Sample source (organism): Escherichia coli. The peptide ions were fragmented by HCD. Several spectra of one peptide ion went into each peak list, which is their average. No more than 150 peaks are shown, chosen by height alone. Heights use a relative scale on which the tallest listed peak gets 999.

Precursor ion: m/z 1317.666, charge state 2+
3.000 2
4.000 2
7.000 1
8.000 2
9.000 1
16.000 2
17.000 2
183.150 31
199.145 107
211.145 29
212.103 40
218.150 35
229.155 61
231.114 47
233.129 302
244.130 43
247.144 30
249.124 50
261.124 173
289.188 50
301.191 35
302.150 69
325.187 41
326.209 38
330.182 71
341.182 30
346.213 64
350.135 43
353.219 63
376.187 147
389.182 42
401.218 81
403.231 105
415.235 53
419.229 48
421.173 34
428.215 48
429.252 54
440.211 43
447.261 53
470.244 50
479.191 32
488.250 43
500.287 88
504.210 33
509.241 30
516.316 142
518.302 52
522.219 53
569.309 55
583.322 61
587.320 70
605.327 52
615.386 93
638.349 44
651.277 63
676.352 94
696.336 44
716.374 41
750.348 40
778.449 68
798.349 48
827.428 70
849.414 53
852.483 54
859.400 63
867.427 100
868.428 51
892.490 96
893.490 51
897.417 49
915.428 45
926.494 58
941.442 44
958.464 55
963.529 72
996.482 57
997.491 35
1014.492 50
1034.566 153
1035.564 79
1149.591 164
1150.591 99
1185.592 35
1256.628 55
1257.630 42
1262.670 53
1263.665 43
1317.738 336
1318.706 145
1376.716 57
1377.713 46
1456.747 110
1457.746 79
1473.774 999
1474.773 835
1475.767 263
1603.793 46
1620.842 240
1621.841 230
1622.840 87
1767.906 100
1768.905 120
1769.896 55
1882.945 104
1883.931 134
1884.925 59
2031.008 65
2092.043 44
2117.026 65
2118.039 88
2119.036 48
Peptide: VVFTASFDFFPNIDAANYVLNAAK - secure, 99%
Chemical formula: C125H180N28O35
Calculated mass: 2633.3166 Da
Peak annotations: 218.150: y2 +AK; 289.188: y3 +A; 403.231: y4 +N; 516.316: y5 +L; 615.386: y6 +V; 778.449: y7 +Y; 892.490: y8 +N; 963.529: y9 +A; 1034.566: y10 +A; 1149.591: y11 +D; 1262.670: y12 +I; 1376.716: y13 +N; 1473.774: y14 +P; 1620.842: y15 +F; 1767.906: y16 +F; 1882.945: y17 +D; 2117.026: y19 +SF; 199.145: b2 +VV; 346.213: b3 +F; 447.261: b4 +T; 518.302: b5 +A; 605.327: b6 +S; 867.427: b8 +FD; 1014.492: b9 +F; 1456.747: y14-NH3; 429.252: b4-H2O; 500.287: b5-H2O; 587.320: b6-H2O; 849.414: b8-H2O; 996.482: b9-H2O; 212.103: int PN; 231.114: int FT-H2O; 247.144: int VF; 249.124: int FT; 325.187: int PNI; 350.135: int SFD; 419.229: int VFTA; 421.173: int ASFD; 440.211: int PNID; 868.428: b8 13C; 893.490: y8 13C; 997.491: b9-H2O 13C; 1035.564: y10 13C; 1150.591: y11 13C; 1263.665: y12 13C; 1377.713: y13 13C; 1457.746: y14-NH3 13C; 1474.773: y14 13C; 1475.767: y14 13C2; 1621.841: y15 13C; 1622.840: y15 13C2; 1768.905: y16 13C; 1769.896: y16 13C2; 1883.931: y17 13C; 1884.925: y17 13C2; 2118.039: y19 13C; 2119.036: y19 13C2